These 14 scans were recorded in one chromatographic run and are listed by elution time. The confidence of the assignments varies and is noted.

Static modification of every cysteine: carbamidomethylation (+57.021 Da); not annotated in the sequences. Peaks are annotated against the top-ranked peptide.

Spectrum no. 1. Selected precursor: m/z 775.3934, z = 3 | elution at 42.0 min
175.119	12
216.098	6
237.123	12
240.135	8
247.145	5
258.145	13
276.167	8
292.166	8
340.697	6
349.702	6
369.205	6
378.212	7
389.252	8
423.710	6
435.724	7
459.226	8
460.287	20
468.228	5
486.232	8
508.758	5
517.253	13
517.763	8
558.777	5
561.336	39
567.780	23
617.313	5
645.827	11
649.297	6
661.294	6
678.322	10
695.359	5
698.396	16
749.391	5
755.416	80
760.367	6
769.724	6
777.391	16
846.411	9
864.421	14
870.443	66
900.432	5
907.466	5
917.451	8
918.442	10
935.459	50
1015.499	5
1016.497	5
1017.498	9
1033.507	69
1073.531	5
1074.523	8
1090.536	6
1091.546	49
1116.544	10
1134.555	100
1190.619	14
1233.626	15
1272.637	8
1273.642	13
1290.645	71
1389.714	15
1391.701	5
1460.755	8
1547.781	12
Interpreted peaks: no assignments
Proposed peptide: none found
Precursor neutral mass: 2323.158 Da

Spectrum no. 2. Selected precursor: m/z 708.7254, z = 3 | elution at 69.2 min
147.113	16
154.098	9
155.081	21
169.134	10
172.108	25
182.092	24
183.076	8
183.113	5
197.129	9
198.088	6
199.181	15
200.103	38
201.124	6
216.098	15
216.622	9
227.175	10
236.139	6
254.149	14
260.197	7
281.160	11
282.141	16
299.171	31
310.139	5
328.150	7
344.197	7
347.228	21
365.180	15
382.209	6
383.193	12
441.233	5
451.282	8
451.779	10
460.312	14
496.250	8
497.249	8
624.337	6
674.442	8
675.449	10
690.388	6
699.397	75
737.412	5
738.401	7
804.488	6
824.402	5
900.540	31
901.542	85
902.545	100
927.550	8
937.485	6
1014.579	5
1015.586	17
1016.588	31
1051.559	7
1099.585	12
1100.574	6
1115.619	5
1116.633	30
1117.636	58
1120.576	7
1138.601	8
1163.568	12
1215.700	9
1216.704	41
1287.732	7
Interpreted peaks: no assignments
Proposed peptide: no reliable match
Precursor neutral mass: 2123.154 Da

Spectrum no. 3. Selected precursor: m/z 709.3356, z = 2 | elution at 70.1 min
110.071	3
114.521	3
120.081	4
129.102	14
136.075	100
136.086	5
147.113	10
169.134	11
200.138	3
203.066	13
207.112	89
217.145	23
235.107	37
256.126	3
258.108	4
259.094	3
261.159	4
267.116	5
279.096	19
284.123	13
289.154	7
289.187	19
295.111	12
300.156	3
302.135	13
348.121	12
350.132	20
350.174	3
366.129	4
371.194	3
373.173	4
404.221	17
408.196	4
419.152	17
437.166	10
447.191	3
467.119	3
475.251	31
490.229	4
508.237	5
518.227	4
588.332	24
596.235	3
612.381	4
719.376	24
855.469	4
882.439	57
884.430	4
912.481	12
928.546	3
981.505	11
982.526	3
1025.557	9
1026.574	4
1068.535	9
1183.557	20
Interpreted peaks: 147.11 (y1 +K), 289.19 (y3 +AA), 475.25 (y5 +AD), 588.33 (y6 +I), 719.38 (y7 +M), 882.44 (y8 +Y), 981.51 (y9 +V), 1068.54 (y10 +S), 1183.56 (y11 +D), 235.11 (b2 +AY), 350.13 (b3 +D), 437.17 (b4 +S), 129.10 (y1-H2O), 200.14 (y2-H2O), 419.15 (b4-H2O), 518.23 (b5-H2O), 207.11 (a2), 203.07 (internal DS), 258.11 (internal ADA), 267.12 (internal YM-CO), 279.10 (internal YD), 284.12 (internal DSV-H2O), 295.11 (internal YM), 300.16 (internal IAD), 302.14 (internal DSV), 348.12 (internal YDS-H2O), 366.13 (internal YDS), 371.19 (internal IADA), 408.20 (internal YMI), 136.08 (imm Y)
Proposed peptide: AYDSVYMIADAAK
How sure: 0.99
Theoretical neutral mass: 1416.6595 Da; Precursor neutral mass: 1416.657 Da; Cleavage: one end was not made by the enzyme

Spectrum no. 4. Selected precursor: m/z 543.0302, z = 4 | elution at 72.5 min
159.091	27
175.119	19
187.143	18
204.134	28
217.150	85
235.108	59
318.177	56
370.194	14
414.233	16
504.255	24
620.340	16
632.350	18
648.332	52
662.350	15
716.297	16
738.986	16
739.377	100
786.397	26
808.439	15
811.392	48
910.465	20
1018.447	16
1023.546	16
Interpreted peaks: 204.13 (y2 +GK), 318.18 (y3 +N), 504.26 (y4 +W), 1018.45 (y9), 648.33 (b6), 811.39 (b7 +Y), 910.47 (b8 +V), 1023.55 (b9 +L), 662.35 (b12^2 +KN[+0.9840]G), 716.30 (y6-NH3), 620.34 (a6), 414.23 (internal LKN[+0.9840]G), 159.09 (imm W)
Proposed peptide: AGYKDLYVLKN[+0.9840]GLDNWNGK
How sure: 0.85
Theoretical neutral mass: 2168.0902 Da; Precursor neutral mass: 2168.092 Da

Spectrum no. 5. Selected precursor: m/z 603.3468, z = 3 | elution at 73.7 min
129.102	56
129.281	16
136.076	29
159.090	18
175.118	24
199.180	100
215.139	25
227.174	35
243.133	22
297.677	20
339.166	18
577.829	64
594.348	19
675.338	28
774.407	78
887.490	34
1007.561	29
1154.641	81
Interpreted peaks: 175.12 (y1 +R), 675.34 (y5), 774.41 (y6 +V), 887.49 (y7 +I), 1154.64 (y10 +PGI), 577.83 (y10^2), 227.17 (b2 +LL), 199.18 (a2), 215.14 (internal LE-CO), 243.13 (internal LE)
Proposed peptide: LLELNAPGIIVQN[+0.9840]EKR
How sure: 0.60
Alternative assignments: LLELNAPGIIVQ[+0.9840]NEKR (0.30)
The site of the modification is ambiguous.
Precursor neutral mass: 1807.019 Da

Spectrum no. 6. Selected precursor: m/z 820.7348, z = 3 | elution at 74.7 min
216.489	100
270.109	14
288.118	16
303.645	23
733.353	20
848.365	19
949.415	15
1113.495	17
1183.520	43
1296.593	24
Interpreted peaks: 733.35 (y6), 848.37 (y7 +N[+0.9840]), 949.42 (y8 +T), 1183.52 (y10 +AY), 1296.59 (y11 +L), 288.12 (b3 +GET), 270.11 (b3-H2O)
Proposed peptide: GETVLLEGDHILAYTN[+0.9840]SQNQEK
How sure: 0.65
Alternative assignments: GETVLLEGDHILAYTNSQN[+0.9840]QEK (0.10); GETVLLEGDHILAYTNSQ[+0.9840]NQEK (0.05); GETVLLEGDHILAYTNSQNQ[+0.9840]EK (0.05)
The site of the modification is ambiguous.
Precursor neutral mass: 2459.183 Da

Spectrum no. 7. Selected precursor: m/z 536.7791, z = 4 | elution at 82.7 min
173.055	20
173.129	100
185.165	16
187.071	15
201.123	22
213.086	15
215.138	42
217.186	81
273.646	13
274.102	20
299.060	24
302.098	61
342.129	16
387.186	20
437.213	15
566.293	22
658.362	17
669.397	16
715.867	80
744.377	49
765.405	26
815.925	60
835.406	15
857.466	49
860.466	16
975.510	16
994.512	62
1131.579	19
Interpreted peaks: 744.38 (y6), 857.47 (y7 +L), 994.51 (y8 +H), 1131.58 (y9 +H), 566.29 (y9^2), 715.87 (y12^2 +DAI), 765.41 (y13^2 +V), 815.93 (y14^2 +T), 173.06 (b2 +N[+0.9840]G), 302.10 (b3 +E), 274.10 (a3), 173.13 (internal VT-CO), 187.07 (internal GE), 201.12 (internal VT), 215.14 (internal LT), 387.19 (internal TVDA), 437.21 (internal DAIH)
Proposed peptide: N[+0.9840]GEIVTVDAIHHLTHSMLR
How sure: 0.90
Theoretical neutral mass: 2143.0844 Da; Precursor neutral mass: 2143.087 Da

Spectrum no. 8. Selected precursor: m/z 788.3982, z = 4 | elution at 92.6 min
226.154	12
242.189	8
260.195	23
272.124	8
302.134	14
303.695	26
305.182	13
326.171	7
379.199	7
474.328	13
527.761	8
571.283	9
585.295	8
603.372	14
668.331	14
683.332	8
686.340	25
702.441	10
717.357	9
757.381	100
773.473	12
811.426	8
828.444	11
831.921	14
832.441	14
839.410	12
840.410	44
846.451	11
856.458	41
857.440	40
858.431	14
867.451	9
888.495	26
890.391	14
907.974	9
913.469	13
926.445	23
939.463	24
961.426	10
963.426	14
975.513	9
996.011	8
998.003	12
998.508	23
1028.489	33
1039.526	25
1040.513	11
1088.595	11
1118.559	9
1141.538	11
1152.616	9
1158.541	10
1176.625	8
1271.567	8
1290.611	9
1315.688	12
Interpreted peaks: 305.18 (y3 +TGK), 683.33 (y6 +TNY), 811.43 (y7 +K), 926.45 (y8 +D), 1039.53 (y9 +L), 1152.62 (y10 +L), 1315.69 (y11 +Y), 939.46 (y16^2), 996.01 (y17^2 +I), 857.44 (b8), 1158.54 (b11 +VDS), 326.17 (b3-NH3), 839.41 (b8-H2O), 840.41 (b8-NH3), 527.76 (b10-NH3^2), 1141.54 (b11-NH3), 571.28 (b11-NH3^2), 272.12 (internal GDV), 302.13 (internal VDS)
Proposed peptide: QTLKGDVDVDSISTLNM[+15.9949]YLLDKTNYTGK via the M+2 peak
How sure: 0.85
Theoretical neutral mass: 3147.5646 Da; Precursor neutral mass: 3149.564 Da (M+2 peak)

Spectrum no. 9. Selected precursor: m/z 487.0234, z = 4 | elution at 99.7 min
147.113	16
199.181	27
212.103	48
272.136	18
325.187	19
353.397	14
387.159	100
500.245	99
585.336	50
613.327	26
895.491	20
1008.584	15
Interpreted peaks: 147.11 (y1 +K), 895.49 (y8), 1008.58 (y9 +L), 272.14 (b2 +RN[+0.9840]), 387.16 (b3 +D), 500.25 (b4 +L), 613.33 (b5 +I), 585.34 (a5), 212.10 (internal PN), 325.19 (internal IPN)
Proposed peptide: RN[+0.9840]DLIPNLLETVKGYAK
How sure: 0.90
Theoretical neutral mass: 1944.0680 Da; Precursor neutral mass: 1944.064 Da

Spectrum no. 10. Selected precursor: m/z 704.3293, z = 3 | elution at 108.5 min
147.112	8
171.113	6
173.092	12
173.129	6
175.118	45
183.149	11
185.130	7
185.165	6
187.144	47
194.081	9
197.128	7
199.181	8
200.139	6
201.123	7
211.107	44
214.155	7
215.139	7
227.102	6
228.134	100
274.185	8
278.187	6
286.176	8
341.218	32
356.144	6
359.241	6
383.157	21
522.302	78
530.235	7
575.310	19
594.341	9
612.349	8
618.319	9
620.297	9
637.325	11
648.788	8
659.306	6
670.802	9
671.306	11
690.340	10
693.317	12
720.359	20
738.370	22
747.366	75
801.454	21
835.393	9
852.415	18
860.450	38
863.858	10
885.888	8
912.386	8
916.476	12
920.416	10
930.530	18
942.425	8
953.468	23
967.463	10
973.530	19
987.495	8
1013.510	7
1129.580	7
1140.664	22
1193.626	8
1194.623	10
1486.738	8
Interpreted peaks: 175.12 (y1 +R), 359.24 (y3 +LA), 522.30 (y4 +Y), 637.33 (y5 +D), 738.37 (y6 +T), 852.42 (y7 +N), 953.47 (y8 +T), 885.89 (y15^2), 942.43 (y16^2 +L), 671.31 (y17^3 +Q), 228.13 (b2 +VQ), 341.22 (b3 +L), 912.39 (b8), 620.30 (y5-NH3), 720.36 (y6-H2O), 835.39 (y7-NH3), 211.11 (b2-NH3), 200.14 (a2), 173.13 (internal VT-CO), 185.13 (internal LA), 201.12 (internal VT)
Proposed peptide: VQLVGDDFFVTNTDYLAR plus a calcium ion in place of two protons (+37.947 Da), site not determined
How sure: 0.90
Precursor neutral mass: 2109.966 Da

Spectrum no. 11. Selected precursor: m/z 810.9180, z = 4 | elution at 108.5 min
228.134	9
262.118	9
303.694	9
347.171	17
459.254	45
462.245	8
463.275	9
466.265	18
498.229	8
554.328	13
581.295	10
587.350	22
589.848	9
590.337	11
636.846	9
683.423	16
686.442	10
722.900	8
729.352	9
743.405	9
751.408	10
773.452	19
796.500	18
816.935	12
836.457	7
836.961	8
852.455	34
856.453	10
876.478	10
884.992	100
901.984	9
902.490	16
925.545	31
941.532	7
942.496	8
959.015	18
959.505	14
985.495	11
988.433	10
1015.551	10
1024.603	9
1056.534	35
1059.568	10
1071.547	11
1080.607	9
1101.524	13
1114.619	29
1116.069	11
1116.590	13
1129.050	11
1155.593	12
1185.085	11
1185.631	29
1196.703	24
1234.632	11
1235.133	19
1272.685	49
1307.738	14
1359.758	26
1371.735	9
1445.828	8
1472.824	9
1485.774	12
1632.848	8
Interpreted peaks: 466.27 (y4), 581.30 (y5 +D), 856.45 (y7 +FK), 985.50 (y8 +E), 1056.53 (y9 +A), 1155.59 (y10 +V), 1185.09 (y21^2), 1234.63 (y22^2 +V), 347.17 (b3 +FAQ), 1235.13 (y22^2 isotope)
Proposed peptide: FAQAGANIVLN[+0.9840]GRSEISQDLVAEFKDYGVK
How sure: 0.30
Alternative assignments: FAQAGANIVLNGRSEISQ[+0.9840]DLVAEFKDYGVK (0.10)
The site of the modification is ambiguous.
Precursor neutral mass: 3239.643 Da

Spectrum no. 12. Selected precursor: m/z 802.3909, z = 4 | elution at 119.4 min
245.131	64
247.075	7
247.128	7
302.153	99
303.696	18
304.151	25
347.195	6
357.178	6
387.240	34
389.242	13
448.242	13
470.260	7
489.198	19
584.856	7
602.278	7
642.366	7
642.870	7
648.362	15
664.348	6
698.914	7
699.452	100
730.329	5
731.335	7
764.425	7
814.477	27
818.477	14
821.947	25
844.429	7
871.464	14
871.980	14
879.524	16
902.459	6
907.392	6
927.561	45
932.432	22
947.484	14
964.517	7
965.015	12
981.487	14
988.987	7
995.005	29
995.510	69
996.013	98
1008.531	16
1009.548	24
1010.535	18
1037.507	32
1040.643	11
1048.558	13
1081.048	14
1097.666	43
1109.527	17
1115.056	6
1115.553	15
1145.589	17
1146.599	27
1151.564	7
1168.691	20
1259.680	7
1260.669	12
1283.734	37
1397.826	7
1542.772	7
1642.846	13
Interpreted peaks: 699.45 (y6), 814.48 (y7 +D), 927.56 (y8 +I), 1040.64 (y9 +I), 1097.67 (y10 +G), 1168.69 (y11 +A), 584.86 (y11^2), 1283.73 (y12 +D), 642.37 (y12^2), 698.91 (y13^2 +I), 764.43 (y14^2 +M), 821.95 (y15^2 +D), 871.46 (y16^2 +V), 964.52 (y17^2 +W), 1115.06 (y20^2 +N[+0.9840]GE), 907.39 (b10), 1048.56 (y19-H2O^2), 357.18 (internal IDAG), 642.87 (y12^2 isotope), 965.02 (y17^2 isotope), 1115.55 (y20^2 isotope)
Proposed peptide: NSSAGTGFNAAN[+0.9840]GEWVDMIDAGIIDPVKVTR
How sure: 0.80
Precursor neutral mass: 3205.534 Da

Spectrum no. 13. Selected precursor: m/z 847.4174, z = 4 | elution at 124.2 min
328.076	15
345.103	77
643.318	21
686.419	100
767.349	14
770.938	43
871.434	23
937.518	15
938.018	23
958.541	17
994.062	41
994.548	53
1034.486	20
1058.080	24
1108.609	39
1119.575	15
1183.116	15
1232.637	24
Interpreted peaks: 686.42 (y6), 770.94 (y13^2), 958.54 (y16^2 +FID), 994.06 (y17^2 +A), 1058.08 (y18^2 +Q), 1108.61 (y19^2 +T), 345.10 (b3 +DND), 328.08 (b3-NH3)
Proposed peptide: DNDASQYETFTQAFIDLKNDRIN[+0.9840]GLLIDR
How sure: 0.75
Alternative assignments: DNDASQYETFTQAFIDLKN[+0.9840]DRINGLLIDR (0.10)
The site of the modification is ambiguous.
Precursor neutral mass: 3385.640 Da

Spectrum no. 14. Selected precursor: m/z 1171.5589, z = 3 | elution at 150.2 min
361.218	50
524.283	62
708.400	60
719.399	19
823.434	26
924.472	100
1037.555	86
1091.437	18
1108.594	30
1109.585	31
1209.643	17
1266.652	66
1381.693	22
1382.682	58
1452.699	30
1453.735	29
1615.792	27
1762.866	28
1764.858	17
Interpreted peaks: 361.22 (y3 +SVR), 524.28 (y4 +Y), 708.40 (y6 +AL), 823.43 (y7 +D), 924.47 (y8 +T), 1037.56 (y9 +L), 1108.59 (y10 +A), 1209.64 (y11 +T), 1266.65 (y12 +G), 1381.69 (y13 +N[+0.9840]), 1615.79 (y15 +YA), 1762.87 (y16 +F)
Proposed peptide: STINLFNSMGDVGGNAATFYAN[+0.9840]GTALTDALYSVR
How sure: 0.90
Theoretical neutral mass: 3511.6566 Da; Precursor neutral mass: 3511.655 Da

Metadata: The sample analysed here came from Streptococcus mutans serotype C. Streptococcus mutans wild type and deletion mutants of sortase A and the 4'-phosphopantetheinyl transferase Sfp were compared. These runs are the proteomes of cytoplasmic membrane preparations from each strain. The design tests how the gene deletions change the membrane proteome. Recorded for this sample: material: cytoplasmic membrane; medium: Terleckyj defined medium; genotype: sfp deletion. Proteins were proteolysed with trypsin. The instrument used was Q Exactive HF.